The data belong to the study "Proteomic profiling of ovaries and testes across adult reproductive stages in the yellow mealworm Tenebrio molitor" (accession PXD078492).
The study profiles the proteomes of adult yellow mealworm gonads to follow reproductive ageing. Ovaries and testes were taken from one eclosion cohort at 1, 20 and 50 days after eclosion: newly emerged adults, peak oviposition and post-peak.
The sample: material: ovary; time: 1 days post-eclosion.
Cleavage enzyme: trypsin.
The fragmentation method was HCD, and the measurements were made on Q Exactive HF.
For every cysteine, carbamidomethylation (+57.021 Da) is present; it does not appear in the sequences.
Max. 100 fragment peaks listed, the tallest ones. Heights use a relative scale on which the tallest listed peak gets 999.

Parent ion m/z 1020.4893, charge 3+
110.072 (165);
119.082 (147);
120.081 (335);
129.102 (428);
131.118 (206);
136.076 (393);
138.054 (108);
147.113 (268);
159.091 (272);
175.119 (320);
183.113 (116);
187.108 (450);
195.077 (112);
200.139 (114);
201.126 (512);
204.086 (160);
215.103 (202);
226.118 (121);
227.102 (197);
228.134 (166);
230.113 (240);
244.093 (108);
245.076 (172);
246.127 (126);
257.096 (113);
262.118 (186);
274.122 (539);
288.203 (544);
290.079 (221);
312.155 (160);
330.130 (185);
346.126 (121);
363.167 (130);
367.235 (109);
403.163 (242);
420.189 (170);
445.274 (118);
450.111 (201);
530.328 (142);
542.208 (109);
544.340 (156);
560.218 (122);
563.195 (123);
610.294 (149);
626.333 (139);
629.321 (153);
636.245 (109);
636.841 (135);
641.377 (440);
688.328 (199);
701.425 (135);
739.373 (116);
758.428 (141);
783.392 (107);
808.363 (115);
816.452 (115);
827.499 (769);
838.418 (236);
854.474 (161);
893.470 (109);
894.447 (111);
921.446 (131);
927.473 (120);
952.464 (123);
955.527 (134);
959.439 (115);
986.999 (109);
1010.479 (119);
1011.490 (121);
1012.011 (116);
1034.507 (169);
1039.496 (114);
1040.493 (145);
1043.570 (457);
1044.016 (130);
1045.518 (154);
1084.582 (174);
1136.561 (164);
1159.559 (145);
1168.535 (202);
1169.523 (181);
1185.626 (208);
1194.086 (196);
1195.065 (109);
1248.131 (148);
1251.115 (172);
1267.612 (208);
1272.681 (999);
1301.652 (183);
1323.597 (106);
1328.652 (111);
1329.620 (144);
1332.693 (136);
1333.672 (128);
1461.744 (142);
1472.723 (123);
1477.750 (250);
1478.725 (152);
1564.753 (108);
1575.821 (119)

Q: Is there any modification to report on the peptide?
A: No modification to report.

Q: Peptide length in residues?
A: Number of residues: 26.

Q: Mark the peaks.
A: imm W = 159.09, y1 = 175.12, a2 = 187.11, b2 = 215.10, y2 = 288.20, b3 = 330.13, b5-H2O = 542.21, b5 = 560.22, y11++ = 636.84, y6 = 701.43, y7 = 816.45, y17++ = 987.00, y18-H2O++ = 1034.51, y9 = 1045.52, y19++ = 1136.56, y10 = 1159.56, y20++ = 1194.09, y13 = 1472.72

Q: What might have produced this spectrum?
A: DVDETIDWIQEKDEALNNDDLGKDLR 0.99

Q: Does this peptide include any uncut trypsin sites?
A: 2; cleavage was missed after K12 and K23.

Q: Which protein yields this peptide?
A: Spectrin alpha chain (GEV33_009626, A0A8J6HEM6), residues 1189 to 1214.